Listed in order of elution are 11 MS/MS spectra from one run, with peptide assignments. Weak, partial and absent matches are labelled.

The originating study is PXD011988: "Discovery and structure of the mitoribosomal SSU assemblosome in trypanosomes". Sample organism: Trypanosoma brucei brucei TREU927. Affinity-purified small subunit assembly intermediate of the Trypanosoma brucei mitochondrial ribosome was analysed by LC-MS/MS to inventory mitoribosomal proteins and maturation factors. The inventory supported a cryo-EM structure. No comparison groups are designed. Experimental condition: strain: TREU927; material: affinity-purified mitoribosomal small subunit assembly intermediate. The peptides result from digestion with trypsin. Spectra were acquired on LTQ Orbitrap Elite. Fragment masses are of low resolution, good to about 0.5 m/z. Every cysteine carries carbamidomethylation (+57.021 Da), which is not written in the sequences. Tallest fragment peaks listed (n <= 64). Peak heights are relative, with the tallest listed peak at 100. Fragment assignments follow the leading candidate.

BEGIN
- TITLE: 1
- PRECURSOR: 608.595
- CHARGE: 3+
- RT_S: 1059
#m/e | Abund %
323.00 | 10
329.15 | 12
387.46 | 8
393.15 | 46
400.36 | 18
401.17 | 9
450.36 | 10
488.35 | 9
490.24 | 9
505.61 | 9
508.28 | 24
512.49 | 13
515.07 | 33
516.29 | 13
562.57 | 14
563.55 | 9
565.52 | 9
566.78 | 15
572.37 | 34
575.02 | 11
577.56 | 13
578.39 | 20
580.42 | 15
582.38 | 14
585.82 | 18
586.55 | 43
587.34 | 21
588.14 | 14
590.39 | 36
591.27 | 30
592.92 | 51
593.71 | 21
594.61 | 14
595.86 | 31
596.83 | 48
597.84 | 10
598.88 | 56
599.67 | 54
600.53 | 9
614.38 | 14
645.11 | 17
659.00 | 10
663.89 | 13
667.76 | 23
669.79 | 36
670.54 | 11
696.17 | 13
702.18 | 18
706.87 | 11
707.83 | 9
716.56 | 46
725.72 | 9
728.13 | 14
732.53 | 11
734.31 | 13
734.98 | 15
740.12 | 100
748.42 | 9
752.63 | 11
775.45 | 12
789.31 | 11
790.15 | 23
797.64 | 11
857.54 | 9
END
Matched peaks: y3 = 393.15, y4 = 508.28, y5 = 645.11, y7 = 789.31, y12(2+) = 748.42, b3 = 329.15, b4 = 515.07, b10(2+) = 590.39, b11(2+) = 659.00, b12(2+) = 716.56
ID: RGDWVCTCGSHN(+0.98)FAR
Chance of being right: 99%

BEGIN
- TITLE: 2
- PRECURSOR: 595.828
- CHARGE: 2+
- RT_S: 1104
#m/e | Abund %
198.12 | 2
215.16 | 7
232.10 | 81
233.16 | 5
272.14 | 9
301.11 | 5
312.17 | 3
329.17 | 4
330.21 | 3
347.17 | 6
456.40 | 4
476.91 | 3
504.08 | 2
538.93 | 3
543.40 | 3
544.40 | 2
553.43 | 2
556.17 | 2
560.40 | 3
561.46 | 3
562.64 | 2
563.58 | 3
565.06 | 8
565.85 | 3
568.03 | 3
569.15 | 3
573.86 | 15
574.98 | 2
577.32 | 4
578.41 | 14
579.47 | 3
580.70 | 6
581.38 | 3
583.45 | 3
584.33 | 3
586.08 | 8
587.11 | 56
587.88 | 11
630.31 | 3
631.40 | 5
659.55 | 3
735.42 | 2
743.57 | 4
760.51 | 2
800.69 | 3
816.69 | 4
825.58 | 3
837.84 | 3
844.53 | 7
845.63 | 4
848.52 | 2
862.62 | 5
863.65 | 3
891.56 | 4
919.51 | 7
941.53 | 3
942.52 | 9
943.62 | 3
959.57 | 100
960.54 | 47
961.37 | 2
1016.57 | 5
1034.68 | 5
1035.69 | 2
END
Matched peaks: y2 = 232.10, y3 = 347.17, y7 = 735.42, y8 = 848.52, b4 = 456.40, b7 = 743.57, b8 = 844.53, b9 = 959.57, y2-NH3 = 215.16, y3-H2O = 329.17, y6-NH3 = 631.40, b9-H2O = 941.53, b9-NH3 = 942.52, y5-H2O(2+) or b5(2+) = 272.14, p-H2O(2+) = 587.11, b8 isotope = 845.63, b9-NH3 isotope = 943.62, b9 isotope = 960.54
ID: RSVLSSLTN(+0.98)GR
Chance of being right: 99%

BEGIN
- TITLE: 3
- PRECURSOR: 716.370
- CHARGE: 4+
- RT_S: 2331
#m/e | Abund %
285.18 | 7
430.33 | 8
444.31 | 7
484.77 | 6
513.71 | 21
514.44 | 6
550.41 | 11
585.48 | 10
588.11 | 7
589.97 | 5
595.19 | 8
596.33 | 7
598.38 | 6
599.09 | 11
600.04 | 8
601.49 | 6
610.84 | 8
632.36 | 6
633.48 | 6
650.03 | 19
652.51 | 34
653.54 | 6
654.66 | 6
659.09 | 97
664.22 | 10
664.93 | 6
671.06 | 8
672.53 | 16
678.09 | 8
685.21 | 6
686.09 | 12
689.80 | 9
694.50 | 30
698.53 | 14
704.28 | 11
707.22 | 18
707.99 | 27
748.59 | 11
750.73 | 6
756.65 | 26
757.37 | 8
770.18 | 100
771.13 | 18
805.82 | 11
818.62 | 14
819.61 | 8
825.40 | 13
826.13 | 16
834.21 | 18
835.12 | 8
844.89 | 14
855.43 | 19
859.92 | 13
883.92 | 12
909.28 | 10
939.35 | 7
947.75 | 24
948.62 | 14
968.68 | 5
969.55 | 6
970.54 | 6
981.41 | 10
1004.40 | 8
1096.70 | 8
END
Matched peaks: y14(2+) = 770.18, y14(3+) = 513.71, y16(2+) = 883.92, y23(3+) = 909.28, b2 = 285.18, b4 = 595.19, b6 = 855.43, b7(2+) = 484.77, b8 = 1096.70, b9(2+) = 598.38, b18(3+) = 704.28, b22(3+) = 844.89, b3-H2O = 430.33
ID: HFYFPYIQVQ(+0.98)PPHGQVAVIHGDRR
Chance of being right: 55%
Could also be: HFYFPYIQVQPPHGQ(+0.98)VAVIHGDRR (prob. 30%); none of these (prob. 15%)

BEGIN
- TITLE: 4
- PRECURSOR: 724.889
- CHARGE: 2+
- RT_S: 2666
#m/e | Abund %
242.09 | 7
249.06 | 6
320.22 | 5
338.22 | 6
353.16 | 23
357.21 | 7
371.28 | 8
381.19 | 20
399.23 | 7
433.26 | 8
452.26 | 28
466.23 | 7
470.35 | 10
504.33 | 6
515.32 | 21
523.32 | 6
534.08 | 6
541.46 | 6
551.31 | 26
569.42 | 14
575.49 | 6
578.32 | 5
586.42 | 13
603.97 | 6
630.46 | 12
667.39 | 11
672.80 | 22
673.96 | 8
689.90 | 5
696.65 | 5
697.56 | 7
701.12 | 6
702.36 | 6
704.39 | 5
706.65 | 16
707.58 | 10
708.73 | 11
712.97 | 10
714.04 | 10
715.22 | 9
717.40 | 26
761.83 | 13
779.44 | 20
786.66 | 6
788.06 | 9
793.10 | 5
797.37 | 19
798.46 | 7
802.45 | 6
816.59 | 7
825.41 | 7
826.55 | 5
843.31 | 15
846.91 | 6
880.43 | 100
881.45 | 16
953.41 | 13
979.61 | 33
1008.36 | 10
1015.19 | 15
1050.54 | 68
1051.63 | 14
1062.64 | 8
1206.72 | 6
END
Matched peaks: y5 = 515.32, y6 = 630.46, y7 = 717.40, y8 = 880.43, y9 = 979.61, y10 = 1050.54, y11(2+) = 575.49, y12 = 1206.72, y12(2+) = 603.97, b4 = 399.23, b5 = 470.35, b6 = 569.42, b4-H2O = 381.19, b5-H2O = 452.26, b6-H2O = 551.31, b8-NH3 = 802.45, a4 = 371.28, a6 = 541.46, a7 = 704.39, y8 isotope = 881.45, y10 isotope = 1051.63
ID: EIGVAVYSN(+0.98)GGLIR
Chance of being right: 98%

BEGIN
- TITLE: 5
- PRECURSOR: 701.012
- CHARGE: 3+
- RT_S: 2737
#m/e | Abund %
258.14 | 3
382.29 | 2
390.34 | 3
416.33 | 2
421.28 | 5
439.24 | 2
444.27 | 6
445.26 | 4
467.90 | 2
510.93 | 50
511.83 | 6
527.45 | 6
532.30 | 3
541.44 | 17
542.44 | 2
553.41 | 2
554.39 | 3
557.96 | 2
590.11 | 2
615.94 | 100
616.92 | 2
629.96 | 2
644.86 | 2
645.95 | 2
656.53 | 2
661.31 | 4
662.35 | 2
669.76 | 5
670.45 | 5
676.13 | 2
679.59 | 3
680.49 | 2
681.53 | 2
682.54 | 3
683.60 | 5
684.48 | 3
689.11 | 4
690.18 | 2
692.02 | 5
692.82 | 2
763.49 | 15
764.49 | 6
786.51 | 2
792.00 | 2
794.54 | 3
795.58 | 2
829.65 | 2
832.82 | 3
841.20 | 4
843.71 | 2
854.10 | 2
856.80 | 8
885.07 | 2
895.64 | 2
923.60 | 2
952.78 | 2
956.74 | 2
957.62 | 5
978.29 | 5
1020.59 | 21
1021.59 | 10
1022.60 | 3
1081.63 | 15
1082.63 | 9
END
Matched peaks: y3 = 390.34, y4 = 553.41, y6 = 763.49, y7 = 923.60, y8 = 1020.59, y8(2+) = 510.93, y14(2+) = 841.20, b4 = 421.28, b7 = 794.54, b8 = 895.64, b10 = 1081.63, b10(2+) = 541.44, b11(2+) = 590.11, b16(2+) = 885.07, y6 isotope = 764.49, y8 isotope = 1021.59, b10 isotope = 1082.63
ID: PSVHPYLTGEPCPLYGWK
Chance of being right: 99%

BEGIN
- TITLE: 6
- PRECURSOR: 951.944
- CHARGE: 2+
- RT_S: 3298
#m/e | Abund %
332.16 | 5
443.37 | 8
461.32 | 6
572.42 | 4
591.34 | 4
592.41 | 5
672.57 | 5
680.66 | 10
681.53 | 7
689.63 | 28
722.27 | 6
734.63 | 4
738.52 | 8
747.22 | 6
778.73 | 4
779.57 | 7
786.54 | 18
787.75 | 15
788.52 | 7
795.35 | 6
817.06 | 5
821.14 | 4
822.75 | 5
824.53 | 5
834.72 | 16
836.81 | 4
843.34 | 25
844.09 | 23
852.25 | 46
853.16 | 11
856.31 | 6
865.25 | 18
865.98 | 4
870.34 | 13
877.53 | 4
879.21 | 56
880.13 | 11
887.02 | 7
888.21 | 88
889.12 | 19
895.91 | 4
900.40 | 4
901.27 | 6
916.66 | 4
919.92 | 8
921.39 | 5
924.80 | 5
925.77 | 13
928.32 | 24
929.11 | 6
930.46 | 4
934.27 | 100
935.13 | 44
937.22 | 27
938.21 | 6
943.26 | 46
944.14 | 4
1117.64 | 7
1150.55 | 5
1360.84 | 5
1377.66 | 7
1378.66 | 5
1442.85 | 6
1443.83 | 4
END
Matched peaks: nothing assigned
ID: none found

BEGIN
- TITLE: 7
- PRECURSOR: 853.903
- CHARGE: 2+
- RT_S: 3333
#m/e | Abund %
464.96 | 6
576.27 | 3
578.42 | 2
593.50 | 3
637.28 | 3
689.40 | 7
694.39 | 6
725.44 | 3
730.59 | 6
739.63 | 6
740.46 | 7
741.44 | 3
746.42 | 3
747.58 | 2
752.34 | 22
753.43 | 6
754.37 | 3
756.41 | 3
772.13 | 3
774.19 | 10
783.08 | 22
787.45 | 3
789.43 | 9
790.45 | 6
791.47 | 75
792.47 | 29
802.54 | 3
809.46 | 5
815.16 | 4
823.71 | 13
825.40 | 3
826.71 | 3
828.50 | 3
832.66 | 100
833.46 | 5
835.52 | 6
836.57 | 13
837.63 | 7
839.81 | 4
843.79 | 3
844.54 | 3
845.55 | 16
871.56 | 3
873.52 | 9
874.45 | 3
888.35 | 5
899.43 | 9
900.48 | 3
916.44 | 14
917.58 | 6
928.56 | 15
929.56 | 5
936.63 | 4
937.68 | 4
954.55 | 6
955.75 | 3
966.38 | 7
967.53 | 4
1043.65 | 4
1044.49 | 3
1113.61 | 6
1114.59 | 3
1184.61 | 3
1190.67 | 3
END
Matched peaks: y7 = 752.34, y10 = 1113.61, y11 = 1184.61, b5 = 593.50, b6 = 740.46, b8 = 954.55, y6-H2O = 637.28, b5-NH3 = 576.27, b7-NH3 = 836.57, b8-H2O = 936.63, b6 isotope = 741.44, y7 isotope = 753.43, b7-NH3 isotope = 837.63, b8 isotope = 955.75, y10 isotope = 1114.59
ID: FVFQAFITPGGM(+15.99)SCK via the M+1 peak
Chance of being right: 40%
Could also be: none of these (prob. 60%)

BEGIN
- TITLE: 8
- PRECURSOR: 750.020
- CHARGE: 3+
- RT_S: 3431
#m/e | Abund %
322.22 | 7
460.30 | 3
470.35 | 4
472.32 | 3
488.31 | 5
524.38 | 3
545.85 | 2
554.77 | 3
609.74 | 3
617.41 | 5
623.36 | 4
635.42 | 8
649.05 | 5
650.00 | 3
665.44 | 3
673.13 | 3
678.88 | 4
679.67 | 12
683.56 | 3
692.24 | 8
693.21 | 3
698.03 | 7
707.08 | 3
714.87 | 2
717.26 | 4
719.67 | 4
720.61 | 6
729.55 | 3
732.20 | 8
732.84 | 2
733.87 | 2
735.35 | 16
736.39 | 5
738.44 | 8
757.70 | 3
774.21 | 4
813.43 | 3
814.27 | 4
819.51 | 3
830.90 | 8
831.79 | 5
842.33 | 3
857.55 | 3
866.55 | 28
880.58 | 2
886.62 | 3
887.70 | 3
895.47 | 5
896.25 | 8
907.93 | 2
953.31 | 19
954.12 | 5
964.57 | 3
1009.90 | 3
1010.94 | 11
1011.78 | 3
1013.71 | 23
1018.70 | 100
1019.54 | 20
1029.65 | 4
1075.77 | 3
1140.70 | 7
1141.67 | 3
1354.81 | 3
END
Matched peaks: y2 = 322.22, y4 = 524.38, y5 = 623.36, y9 = 1140.70, y10(2+) = 649.05, y13(2+) = 830.90, y14(2+) = 895.47, y15(2+) = 953.31, y16(2+) = 1018.70, y16(3+) = 679.67, b13(2+) = 813.43, y9 isotope = 1141.67
ID: VIMN(+0.98)ENYSRPSFWVSDFR
Chance of being right: 90%
Could also be: VIMNEN(+0.98)YSRPSFWVSDFR (prob. 10%)

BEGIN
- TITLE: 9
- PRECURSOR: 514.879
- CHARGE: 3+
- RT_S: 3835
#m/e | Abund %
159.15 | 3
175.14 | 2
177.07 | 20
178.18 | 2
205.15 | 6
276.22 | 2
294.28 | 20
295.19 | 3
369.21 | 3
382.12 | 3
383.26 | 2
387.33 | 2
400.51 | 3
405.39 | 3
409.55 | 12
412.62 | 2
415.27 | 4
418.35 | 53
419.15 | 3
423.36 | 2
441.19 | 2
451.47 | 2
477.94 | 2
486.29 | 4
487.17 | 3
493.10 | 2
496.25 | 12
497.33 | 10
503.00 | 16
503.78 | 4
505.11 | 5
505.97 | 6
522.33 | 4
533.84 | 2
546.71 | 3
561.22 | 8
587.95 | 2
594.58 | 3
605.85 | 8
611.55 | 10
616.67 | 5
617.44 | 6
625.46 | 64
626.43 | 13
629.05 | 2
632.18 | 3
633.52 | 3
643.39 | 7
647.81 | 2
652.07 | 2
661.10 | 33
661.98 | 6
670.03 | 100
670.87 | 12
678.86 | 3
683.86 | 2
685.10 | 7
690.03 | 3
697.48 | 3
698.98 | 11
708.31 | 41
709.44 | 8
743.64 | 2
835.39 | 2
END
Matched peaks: y2 = 294.28, y3 = 423.36, y4 = 522.33, y5 = 708.31, y10(2+) = 670.03, b2 = 205.15, b7 = 835.39, b7(2+) = 418.35, b10(2+) = 625.46, b11(2+) = 698.98, y10-H2O(2+) = 661.10, a2 = 177.07, immonium W = 159.15, y5 isotope = 709.44
ID: GFSNEFDWVEFK, carrying a calcium ion in place of two protons (+37.947 Da) at an undetermined site
Chance of being right: 90%

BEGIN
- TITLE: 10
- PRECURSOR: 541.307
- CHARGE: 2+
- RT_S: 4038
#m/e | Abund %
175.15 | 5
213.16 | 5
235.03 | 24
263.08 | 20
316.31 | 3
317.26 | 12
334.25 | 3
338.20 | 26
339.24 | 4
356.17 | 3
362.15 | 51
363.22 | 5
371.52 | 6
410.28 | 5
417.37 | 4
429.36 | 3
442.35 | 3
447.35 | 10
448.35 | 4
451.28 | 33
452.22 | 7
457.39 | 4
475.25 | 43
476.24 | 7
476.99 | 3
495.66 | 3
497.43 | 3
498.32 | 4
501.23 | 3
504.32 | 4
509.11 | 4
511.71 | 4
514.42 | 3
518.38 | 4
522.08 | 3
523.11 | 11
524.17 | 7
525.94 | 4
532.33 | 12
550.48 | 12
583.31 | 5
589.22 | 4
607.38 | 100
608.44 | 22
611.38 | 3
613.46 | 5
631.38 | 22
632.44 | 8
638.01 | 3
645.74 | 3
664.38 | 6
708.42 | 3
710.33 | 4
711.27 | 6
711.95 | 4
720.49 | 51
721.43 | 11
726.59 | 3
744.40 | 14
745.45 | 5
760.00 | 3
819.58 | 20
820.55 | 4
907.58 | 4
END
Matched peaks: y1 = 175.15, y2 = 338.20, y3 = 451.28, y4 = 550.48, y5 = 607.38, y6 = 720.49, y7 = 819.58, y7(2+) = 410.28, b2 = 263.08, b3 = 362.15, b4 = 475.25, b6 = 631.38, b7 = 744.40, b8 = 907.58, a2 = 235.03, a3 = 334.25, a5 = 504.32, b3 isotope = 363.22, y3 isotope = 452.22, b4 isotope = 476.24, y5 isotope = 608.44, b6 isotope = 632.44, y6 isotope = 721.43, b7 isotope = 745.45, y7 isotope = 820.55
ID: N(+0.98)FVLGVLYR
Chance of being right: 99%

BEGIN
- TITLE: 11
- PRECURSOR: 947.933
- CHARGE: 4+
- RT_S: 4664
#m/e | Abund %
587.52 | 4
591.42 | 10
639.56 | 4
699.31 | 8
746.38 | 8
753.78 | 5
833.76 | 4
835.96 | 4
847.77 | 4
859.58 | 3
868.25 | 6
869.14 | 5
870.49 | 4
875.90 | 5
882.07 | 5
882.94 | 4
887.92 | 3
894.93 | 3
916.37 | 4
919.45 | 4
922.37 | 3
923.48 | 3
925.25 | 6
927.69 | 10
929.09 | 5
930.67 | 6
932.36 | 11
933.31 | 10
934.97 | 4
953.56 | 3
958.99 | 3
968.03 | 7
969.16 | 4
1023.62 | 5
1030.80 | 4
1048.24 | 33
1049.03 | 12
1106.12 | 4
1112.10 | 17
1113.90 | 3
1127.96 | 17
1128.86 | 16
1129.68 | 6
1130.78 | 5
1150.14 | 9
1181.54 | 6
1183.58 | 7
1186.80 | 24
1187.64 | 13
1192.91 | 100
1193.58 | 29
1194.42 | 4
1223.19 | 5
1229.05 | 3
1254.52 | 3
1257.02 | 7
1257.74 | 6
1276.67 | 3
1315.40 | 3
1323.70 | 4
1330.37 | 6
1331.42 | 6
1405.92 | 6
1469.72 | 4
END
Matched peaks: y6 = 591.42, y17(2+) = 932.36, y18(2+) = 968.03, y19(2+) = 1048.24, y19(3+) = 699.31, y20(2+) = 1127.96, y22(2+) = 1257.02, y28(3+) = 1112.10, b10 = 1276.67, y30-H2O(3+) = 1186.80, y21(2+) or y30(3+) = 1192.91
ID: NVEIPHYYLFEECCAENMMALVQQLN(+0.98)SKGDGK
Chance of being right: 45%
Could also be: NVEIPHYYLFEECCAEN(+0.98)MMALVQQLNSKGDGK (prob. 20%); NVEIPHYYLFEECCAENMMALVQQ(+0.98)LNSKGDGK (prob. 10%); NVEIPHYYLFEECCAENMMALVQ(+0.98)QLNSKGDGK (prob. 10%); none of these (prob. 15%)